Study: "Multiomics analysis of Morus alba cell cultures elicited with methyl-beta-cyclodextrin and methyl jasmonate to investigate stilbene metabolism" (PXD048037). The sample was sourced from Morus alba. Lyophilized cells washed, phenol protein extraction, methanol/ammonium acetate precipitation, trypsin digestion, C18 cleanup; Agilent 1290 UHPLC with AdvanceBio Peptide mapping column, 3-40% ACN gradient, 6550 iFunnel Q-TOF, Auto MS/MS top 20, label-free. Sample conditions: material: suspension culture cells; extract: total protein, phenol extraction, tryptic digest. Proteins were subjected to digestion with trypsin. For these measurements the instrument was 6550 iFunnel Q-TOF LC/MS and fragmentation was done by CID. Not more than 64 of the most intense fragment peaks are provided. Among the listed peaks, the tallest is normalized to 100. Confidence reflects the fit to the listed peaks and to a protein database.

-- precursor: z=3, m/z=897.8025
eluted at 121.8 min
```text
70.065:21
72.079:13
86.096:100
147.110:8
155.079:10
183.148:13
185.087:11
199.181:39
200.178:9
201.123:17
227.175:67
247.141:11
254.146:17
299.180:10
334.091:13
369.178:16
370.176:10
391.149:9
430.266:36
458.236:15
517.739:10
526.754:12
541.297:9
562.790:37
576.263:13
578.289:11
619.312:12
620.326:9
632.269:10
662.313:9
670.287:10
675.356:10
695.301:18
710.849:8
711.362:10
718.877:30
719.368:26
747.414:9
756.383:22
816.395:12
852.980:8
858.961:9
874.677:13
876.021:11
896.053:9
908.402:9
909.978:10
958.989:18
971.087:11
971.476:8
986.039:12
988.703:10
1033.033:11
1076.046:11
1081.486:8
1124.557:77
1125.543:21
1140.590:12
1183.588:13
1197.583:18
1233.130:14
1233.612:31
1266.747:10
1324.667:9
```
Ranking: not identified